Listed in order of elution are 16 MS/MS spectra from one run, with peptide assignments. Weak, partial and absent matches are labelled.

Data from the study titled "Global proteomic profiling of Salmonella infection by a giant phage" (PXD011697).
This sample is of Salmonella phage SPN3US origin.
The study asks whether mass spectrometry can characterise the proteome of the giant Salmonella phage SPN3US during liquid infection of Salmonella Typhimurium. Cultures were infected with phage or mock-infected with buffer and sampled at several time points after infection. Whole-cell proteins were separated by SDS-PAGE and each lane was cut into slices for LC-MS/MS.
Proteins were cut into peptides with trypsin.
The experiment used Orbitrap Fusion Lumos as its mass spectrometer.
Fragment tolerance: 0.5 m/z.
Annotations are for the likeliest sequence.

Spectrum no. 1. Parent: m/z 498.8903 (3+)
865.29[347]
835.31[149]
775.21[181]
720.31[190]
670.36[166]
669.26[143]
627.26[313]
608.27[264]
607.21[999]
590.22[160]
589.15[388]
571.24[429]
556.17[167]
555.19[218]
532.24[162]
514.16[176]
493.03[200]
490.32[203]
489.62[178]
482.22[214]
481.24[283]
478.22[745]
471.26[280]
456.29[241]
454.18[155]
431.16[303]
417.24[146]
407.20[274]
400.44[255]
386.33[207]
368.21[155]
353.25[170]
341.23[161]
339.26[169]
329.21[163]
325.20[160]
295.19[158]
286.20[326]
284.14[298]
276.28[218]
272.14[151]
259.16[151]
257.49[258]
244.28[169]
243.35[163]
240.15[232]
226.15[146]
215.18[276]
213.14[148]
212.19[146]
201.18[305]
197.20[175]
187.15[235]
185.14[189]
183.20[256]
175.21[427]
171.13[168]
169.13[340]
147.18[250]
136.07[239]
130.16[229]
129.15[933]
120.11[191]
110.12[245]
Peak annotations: y5 (607.21), y4 (478.22), b6-18 (571.24), y1 (175.21), b6 (589.15), b2 (169.13), b4 (431.16), b3 (284.14), y3 (407.20), y5 13C (608.27), y2 (276.28), precursor-18(3+) (493.03), y6 (720.31), b8 (775.21), b5-18 (514.16), b5 (532.24), y8(2+) (454.18), y2-17 (259.16), y7 (835.31)
Sequences that fit:
1. [Delta:H(2)C(2)]-AADM[Oxidation]TGADIEAMTR (prob. 90%)
Explained intensity: 37%
Stretches of unproven order: A1-A2

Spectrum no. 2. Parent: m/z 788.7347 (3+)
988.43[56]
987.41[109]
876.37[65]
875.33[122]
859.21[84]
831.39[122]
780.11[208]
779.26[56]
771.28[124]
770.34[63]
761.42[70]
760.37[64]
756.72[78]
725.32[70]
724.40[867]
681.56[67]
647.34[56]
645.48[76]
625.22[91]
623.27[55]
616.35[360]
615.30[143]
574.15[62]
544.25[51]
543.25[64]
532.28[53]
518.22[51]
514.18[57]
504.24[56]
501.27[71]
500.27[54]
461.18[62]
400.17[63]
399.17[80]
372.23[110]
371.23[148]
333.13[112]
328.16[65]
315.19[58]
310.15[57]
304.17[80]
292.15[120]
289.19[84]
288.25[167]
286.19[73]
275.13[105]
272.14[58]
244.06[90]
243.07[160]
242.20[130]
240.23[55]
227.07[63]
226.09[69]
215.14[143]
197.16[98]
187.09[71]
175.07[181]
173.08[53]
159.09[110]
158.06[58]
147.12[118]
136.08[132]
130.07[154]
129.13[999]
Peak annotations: y1-18 (129.13), b16(3+) (616.35), b3 (371.23), immonium Y (136.08), b2 (242.20), y7 (875.33), y1 (147.12), y2 (333.13), immonium W (159.09), y15(2+) or b15(2+) (859.21), y7 13C (876.37), y6 (760.37), b5 (647.34), y4-18 (500.27), y4 (518.22)
Sequences that fit:
1. LKELYKPETGESLDNQNAWK via the M+1 peak (prob. 99%)
Explained intensity: 34%
Source protein: Uncharacterized protein (SPN3US_0249, G5DEZ2)
Protein positions: 44-63
Species: Salmonella phage
Stretches of unproven order: L1-K2, L4-Y5, K6-L13, N15-Q16, N17-A18

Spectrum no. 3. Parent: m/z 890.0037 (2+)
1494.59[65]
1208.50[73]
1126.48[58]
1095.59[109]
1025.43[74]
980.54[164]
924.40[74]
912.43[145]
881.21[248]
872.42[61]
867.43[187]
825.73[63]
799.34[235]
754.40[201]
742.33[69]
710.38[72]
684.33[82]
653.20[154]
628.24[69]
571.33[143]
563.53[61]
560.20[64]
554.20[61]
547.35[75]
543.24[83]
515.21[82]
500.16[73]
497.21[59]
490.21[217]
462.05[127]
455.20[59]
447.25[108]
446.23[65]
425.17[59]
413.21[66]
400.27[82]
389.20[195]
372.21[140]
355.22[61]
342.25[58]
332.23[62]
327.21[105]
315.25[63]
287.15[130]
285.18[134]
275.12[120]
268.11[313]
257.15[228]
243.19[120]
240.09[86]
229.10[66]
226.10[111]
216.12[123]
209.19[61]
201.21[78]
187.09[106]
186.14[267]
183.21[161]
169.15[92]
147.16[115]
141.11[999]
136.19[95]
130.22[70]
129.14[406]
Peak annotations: y1-18 (129.14), b2-17 (268.11), precursor-18(2+) (881.21), b7 (799.34), a2 or y2-18 (257.15), y4 (490.21), y6 (754.40), y3 (389.20), y7 (867.43), y8 (980.54), y5 (653.20), b8 (912.43), b5 (571.33), b3 (372.21), b2 (285.18), y2 (275.12), y1 (147.16), y9 (1095.59), immonium Y (136.19), a5 (543.24), b6 (684.33), b7(2+) (400.27), b9 (1025.43), b4 (500.16), y10 (1208.50), b5-17 (554.20), b3-17 (355.22), y7-18(2+) (425.17), b10 (1126.48)
Sequences that fit:
1. K[Carbamidomethyl]VSQALDILTYTNKK (prob. 65%)
2. [Carbamidomethyl]-KVSQALDILTYTNKK (prob. 5%)

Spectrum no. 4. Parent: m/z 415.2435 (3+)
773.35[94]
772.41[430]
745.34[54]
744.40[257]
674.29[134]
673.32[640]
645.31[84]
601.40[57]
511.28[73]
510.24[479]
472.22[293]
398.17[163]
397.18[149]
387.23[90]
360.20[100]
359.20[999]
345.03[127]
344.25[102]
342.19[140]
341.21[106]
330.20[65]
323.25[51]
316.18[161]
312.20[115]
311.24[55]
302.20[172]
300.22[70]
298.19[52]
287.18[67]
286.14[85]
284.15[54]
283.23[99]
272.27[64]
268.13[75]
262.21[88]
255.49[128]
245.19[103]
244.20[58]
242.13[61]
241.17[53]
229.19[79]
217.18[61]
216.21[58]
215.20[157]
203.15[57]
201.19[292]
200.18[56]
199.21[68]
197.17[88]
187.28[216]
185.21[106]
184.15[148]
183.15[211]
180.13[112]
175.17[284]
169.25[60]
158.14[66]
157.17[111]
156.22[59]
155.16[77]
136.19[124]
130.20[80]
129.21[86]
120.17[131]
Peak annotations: y3 (359.20), b5 (673.32), b4 (510.24), b6 (772.41), y4 (472.22), y1 (175.17), y3-17 (342.19), b5 13C (674.29), immonium Y (136.19), y3(2+) (180.13), y3 13C (360.20), b6 13C (773.35), y2 (262.21), y5(2+) (286.14), b4 13C (511.28), y2-18 (244.20)
Sequences that fit:
1. [Delta:H(2)C(2)]-VRLDYVIPSR (prob. 85%)
Explained intensity: 46%
Stretches of unproven order: V1-D4

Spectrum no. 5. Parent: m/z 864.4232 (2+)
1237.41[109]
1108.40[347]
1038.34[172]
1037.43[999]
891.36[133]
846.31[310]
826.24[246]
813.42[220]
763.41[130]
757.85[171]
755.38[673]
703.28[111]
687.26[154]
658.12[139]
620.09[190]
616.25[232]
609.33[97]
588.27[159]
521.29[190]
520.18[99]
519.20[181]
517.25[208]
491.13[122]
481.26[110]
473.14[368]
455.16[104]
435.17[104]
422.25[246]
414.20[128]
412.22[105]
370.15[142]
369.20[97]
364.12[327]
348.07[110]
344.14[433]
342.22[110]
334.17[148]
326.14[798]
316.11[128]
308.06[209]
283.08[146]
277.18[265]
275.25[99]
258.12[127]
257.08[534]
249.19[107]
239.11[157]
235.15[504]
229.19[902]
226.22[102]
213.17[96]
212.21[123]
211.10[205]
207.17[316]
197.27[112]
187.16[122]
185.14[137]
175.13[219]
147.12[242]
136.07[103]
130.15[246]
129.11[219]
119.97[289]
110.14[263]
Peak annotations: y9 (1037.43), a2 (229.19), b3-18 (326.14), y6 (755.38), b2 (257.08), b3 (344.14), b4-18 (473.14), y10 (1108.40), immonium F (119.97), immonium H (110.14), y3 (422.25), a1 or y1-17 (130.15), y1 (147.12), y1-18 (129.11), b5 (620.09), y4 (521.29), y9(2+) (519.20), y9 13C (1038.34), b2-18 (239.11), a3 (316.11), b4 (491.13), y2 (275.25)
Sequences that fit:
1. [Acetyl]-DVSFEAPNAPHVFQK (prob. 75%)

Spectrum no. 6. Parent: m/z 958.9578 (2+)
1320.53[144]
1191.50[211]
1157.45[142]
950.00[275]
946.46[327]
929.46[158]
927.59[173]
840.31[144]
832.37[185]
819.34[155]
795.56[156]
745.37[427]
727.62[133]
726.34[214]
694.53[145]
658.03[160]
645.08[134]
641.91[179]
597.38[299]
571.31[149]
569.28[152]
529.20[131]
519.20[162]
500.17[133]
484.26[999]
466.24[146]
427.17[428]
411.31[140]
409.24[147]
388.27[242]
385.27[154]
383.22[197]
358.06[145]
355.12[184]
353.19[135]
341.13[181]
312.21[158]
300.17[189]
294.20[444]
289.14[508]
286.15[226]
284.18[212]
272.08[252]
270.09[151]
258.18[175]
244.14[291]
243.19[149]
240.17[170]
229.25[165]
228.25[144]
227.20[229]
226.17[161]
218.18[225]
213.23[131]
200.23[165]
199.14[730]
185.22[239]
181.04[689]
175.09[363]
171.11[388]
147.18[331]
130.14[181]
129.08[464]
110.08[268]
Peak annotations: b5 (484.26), b2 (199.14), b2-18 (181.04), y3 (289.14), y1-18 (129.08), b3-18 (294.20), b4 (427.17), y7 (745.37), a2 (171.11), y1 (147.18), y9 (946.46), b6 (597.38), precursor-18(2+) (950.00), y4 (388.27), y2 (218.18), b7 (726.34), a3 (284.18), y11 (1191.50), y8 (832.37), y5 (519.20), b3 (312.21), y9-17 (929.46), a6 (569.28), b4-18 (409.24), b5-18 (466.24), b8 (840.31), y12 (1320.53)
Sequences that fit:
1. [Delta:H(2)C(2)]-ATIDGLENMNSPEMVAAK (prob. 90%)
Explained intensity: 57%
Stretches of unproven order: A1-T2, P12-E13

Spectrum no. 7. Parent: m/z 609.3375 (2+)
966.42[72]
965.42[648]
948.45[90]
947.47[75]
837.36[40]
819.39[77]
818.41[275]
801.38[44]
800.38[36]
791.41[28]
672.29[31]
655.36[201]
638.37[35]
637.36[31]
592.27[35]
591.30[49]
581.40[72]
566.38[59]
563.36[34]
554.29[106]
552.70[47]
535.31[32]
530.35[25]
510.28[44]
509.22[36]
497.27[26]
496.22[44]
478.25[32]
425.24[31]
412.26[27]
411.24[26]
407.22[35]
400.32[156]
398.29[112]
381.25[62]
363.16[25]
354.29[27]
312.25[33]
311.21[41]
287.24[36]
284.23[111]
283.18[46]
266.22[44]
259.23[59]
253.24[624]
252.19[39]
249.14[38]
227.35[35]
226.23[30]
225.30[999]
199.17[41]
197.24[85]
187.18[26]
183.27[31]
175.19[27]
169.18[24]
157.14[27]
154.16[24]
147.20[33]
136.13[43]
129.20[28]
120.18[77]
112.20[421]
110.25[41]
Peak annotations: a2 (225.30), y8 (965.42), b2 (253.24), a1 (112.20), y7 (818.41), y6 (655.36), b3 (400.32), y3 (398.29), y2 (284.23), y5 (554.29), y8-17 (948.45), immonium F (120.18), y7 13C (819.39), y8-18 (947.47), y8 13C (966.42), y3-17 (381.25), y7-17 (801.38), y2-18 (266.22), immonium Y (136.13), immonium H (110.25), y7-18 (800.38), y6-17 (638.37), b4 (563.36), y1 (147.20), a4 (535.31), y6-18 (637.36), y1-18 (129.20), y4 (497.27)
Sequences that fit:
1. [Delta:H(2)C(2)]-ILFYTGVNHK (prob. 75%)

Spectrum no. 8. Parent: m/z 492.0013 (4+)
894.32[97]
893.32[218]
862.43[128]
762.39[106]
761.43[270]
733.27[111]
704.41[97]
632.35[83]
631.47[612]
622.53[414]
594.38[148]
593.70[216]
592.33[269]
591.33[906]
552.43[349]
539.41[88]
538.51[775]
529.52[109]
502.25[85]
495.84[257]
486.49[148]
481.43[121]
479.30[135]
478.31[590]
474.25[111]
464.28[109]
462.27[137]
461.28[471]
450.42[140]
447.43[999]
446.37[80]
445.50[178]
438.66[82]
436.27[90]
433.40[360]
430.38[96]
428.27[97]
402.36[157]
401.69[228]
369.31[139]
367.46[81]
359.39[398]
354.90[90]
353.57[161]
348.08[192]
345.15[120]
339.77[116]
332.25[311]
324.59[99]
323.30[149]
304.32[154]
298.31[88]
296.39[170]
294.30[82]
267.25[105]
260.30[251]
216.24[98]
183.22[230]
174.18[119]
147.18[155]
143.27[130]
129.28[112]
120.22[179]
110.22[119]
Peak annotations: b7(2+) (447.43), y4 (591.33), b11(2+) (631.47), y3 (478.31), b9(2+) (552.43), y6 (761.43), y4 13C (592.33), b8(2+) (495.84), y2 (260.30), b7 (893.32), y1 (147.18), y3 13C (479.30), y7 (862.43), b6 (733.27), y6 13C (762.39), b7 13C (894.32), y5 (704.41), b4 (436.27)
Sequences that fit:
1. NAHIC[Carbamidomethyl]HC[Carbamidomethyl]PITGLIW[Dioxidation]IK (prob. 90%)
Explained intensity: 42%
Source protein: Putative major capsid protein (SPN3US_0075, G5DEG8)
Protein positions: 703-718
Species: Salmonella phage
Stretches of unproven order: N1-I4, C5-H6

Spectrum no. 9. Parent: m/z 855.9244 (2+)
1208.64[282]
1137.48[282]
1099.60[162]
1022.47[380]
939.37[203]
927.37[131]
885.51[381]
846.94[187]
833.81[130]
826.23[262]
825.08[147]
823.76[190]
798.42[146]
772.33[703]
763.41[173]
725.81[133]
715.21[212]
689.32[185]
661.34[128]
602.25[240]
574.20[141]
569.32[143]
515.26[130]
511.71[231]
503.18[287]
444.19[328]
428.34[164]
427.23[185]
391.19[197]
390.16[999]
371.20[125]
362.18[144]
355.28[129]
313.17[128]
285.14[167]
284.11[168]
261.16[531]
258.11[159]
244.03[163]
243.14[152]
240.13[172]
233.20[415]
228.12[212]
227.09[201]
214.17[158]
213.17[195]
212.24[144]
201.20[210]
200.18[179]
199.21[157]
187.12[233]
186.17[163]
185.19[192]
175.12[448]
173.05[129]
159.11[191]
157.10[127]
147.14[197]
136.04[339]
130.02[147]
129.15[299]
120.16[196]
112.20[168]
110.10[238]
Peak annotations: b3 (390.16), y8 (772.33), b2 (261.16), y1 (175.12), a2 (233.20), y9 (885.51), y10 (1022.47), immonium Y (136.04), y4 (444.19), b4 (503.18), y11 (1137.48), y12 (1208.64), b7 (826.23), y6 (602.25), immonium H (110.10), y10(2+) (511.71), y7 (715.21), b8 (939.37), b3 13C (391.19), precursor-18(2+) (846.94), b6 (689.32), b2-18 (243.14), a7 (798.42), a3 (362.18), y11(2+) (569.32), b5 (574.20), y14(2+) (725.81), y5 (515.26), y13(2+) or a6 (661.34), y1-18 (157.10)
Sequences that fit:
1. [Delta:H(2)C(2)]-YAEIADHLGLSAPGDR (prob. 85%)
Explained intensity: 59%
Stretches of unproven order: Y1-A2, P13-D15

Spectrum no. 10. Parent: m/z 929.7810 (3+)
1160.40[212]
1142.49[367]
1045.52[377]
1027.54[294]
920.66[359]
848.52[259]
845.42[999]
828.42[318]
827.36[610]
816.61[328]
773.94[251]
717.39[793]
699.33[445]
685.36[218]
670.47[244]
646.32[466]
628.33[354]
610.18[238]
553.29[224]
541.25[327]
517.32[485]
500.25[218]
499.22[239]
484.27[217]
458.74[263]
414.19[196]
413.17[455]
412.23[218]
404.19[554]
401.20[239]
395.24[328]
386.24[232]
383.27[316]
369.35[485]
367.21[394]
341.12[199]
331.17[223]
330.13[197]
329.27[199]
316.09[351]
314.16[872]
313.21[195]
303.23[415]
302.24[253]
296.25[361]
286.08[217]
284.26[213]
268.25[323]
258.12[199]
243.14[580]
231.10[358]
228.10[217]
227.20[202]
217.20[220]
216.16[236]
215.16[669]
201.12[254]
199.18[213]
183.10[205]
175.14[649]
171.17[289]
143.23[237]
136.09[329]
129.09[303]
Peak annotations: no assignments
Sequences that fit: not identified

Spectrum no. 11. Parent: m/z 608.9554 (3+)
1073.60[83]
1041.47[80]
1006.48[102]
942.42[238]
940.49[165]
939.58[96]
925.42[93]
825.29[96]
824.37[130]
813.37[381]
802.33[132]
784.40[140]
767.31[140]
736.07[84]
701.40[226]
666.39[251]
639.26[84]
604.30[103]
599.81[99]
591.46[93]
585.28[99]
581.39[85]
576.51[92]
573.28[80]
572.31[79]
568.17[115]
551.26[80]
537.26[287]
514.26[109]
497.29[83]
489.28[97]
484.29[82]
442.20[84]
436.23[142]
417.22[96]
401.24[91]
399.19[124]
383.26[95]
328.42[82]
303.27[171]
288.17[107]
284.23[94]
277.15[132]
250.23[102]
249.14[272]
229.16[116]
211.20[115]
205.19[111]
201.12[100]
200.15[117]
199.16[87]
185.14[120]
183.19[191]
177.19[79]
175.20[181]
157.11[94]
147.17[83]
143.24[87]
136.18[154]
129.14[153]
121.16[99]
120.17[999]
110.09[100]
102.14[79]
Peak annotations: immonium F (120.17), y6 (813.37), y4 (537.26), y5 (666.39), y7 (942.42), y1 (175.20), y3 (436.23), b8 (784.40), b5 (514.26), b6 or y9(2+) (585.28), y1-18 (157.11), y7-17 (925.42), b4 (401.24), b7-17 (639.26), b9(2+) (442.20), y8 (1041.47)
Sequences that fit:
1. N[Deamidated]GNNLAAQVEFETFNR (prob. 40%)
2. NGNN[Deamidated]LAAQVEFETFNR (prob. 30%)
3. NGN[Deamidated]NLAAQVEFETFNR (prob. 25%)

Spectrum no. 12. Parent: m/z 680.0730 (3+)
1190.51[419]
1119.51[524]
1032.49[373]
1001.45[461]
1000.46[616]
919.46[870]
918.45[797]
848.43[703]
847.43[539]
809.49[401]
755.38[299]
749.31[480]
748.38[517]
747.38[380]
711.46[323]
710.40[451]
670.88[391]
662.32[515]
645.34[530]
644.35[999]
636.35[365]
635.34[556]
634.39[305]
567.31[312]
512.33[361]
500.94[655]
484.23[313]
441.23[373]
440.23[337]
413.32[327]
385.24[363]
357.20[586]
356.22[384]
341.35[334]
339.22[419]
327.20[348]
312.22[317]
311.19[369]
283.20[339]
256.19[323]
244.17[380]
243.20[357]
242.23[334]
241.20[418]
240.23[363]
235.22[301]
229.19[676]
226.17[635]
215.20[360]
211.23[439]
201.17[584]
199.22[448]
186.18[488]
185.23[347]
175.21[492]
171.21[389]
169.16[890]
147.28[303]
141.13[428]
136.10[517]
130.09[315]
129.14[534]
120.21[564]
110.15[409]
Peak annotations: y6 (644.35), y9(2+) (500.94), y9 (1000.46), y6 13C (645.34), b3(2+) (186.18), y9 13C (1001.45), b6 (710.40), b7 (809.49), b4 (484.23), y1 (147.28), y7-17 (755.38)
Sequences that fit:
1. LKEILIVVEPMQPLSISK via the M+1 peak (prob. 90%)
Explained intensity: 19%
Source protein: Uncharacterized protein (SPN3US_0213, G5DEV6)
Protein positions: 162-179
Species: Salmonella phage
Stretches of unproven order: L1-E3, V8-E9, P10-Q12, P13-S17

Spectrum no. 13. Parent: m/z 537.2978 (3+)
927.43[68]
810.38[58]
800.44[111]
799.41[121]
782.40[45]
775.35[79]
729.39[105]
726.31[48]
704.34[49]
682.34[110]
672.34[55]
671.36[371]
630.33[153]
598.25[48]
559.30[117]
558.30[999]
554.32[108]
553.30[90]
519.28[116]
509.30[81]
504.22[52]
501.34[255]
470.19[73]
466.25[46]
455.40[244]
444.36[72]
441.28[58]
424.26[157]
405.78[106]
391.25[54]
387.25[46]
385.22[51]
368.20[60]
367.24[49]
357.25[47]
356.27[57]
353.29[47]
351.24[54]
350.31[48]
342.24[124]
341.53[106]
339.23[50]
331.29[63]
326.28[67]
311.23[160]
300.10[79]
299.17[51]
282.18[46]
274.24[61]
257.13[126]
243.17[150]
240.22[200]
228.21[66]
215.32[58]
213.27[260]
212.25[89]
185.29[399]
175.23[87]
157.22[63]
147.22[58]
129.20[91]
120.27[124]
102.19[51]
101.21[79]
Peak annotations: y5 (501.34), b2 (240.22), b3 (311.23), b4 (424.26), y6 (630.33), b6 (682.34), b7(2+) (405.78), y7 (729.39), y1-18 (129.20), b5 (553.30), a2 (212.25), y3 (331.29), b8(2+) (441.28), b7 (810.38), y1 (147.22)
Sequences that fit:
1. [Delta:H(2)C(2)]-NVALEEQAVEAVLAK (prob. 90%)
Explained intensity: 24%
Stretches of unproven order: N1-V2, A11-V12, L13-A14

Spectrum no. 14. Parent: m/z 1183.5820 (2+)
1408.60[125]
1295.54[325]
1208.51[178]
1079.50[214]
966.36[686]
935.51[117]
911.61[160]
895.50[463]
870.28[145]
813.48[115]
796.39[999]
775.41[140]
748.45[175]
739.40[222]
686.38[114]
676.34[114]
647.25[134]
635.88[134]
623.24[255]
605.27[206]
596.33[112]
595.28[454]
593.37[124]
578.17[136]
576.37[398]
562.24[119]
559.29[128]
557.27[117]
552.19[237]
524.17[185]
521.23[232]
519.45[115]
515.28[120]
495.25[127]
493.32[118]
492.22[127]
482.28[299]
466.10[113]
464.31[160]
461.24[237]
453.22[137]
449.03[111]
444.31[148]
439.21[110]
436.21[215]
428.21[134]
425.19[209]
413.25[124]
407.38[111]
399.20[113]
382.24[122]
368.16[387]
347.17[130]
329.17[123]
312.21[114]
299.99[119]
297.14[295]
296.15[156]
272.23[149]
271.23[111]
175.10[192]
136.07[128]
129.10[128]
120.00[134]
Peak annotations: no assignments
Sequences that fit: unknown

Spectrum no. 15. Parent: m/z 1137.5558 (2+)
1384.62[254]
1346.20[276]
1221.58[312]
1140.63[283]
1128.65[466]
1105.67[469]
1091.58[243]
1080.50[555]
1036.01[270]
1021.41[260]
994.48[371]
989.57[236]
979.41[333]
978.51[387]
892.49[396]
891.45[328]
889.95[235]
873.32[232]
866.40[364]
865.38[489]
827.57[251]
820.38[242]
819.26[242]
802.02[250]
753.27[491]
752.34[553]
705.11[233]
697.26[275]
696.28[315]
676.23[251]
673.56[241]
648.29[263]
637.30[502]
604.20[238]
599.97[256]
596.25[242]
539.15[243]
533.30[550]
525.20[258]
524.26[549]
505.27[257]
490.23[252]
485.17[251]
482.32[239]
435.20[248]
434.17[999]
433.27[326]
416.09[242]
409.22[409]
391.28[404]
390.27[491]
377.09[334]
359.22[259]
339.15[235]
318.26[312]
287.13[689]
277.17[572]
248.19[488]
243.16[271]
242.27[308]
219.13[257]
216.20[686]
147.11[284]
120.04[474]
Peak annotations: b4 (434.17), b3 (287.13), b2 (216.20), y6 (752.34), b5 (533.30), y4 (524.26), y5 (637.30), y7 (865.38), y2 (248.19), immonium F (120.04), y8 (978.51), y17(2+) (994.48), y3 (377.09), y1 (147.11), b6 (648.29), y3-18 (359.22), y4 13C (525.20), a5 (505.27), b4 13C (435.20), y9 (1091.58), b8 (819.26), b4-18 (416.09), b9-17 (873.32)
Sequences that fit:
1. SQAM[Oxidation]VDGNAYELLLDLFETK via the M+1 peak (prob. 95%)
Explained intensity: 43%
Stretches of unproven order: S1-Q2, G7-N8, A9-E11

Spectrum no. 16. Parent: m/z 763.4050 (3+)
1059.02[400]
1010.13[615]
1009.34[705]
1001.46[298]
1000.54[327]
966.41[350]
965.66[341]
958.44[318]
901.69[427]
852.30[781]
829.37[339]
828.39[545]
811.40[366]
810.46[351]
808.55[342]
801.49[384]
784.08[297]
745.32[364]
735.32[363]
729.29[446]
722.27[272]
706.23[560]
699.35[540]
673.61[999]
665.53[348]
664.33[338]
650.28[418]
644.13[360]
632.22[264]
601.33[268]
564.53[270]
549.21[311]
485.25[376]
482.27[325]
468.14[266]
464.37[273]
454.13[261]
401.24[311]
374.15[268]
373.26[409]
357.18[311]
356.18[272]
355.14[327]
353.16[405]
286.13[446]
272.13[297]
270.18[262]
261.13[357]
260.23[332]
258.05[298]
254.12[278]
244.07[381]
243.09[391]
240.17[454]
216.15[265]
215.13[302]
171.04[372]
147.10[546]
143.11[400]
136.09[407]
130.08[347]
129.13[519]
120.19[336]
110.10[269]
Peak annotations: b14(2+) (852.30), y1 (147.10), y1-18 (129.13), b11(2+) (650.28), y3 (373.26), immonium Y (136.09), b2 (243.09), y11(2+) (644.13), b16(2+) or y16(2+) (958.44), a2 (215.13), y2-18 (258.05), immonium H (110.10), y4-18 (468.14)
Sequences that fit:
1. LEMKYHLSPAELYKVID[Dehydrated]EK (prob. 60%)
2. LEMKYHLSPAELYKVIDE[Dehydrated]K (prob. 30%)
Source protein: UvsX protein (SPN3US_0216, G5DEV9)
Protein positions: 429-447
Species: Salmonella phage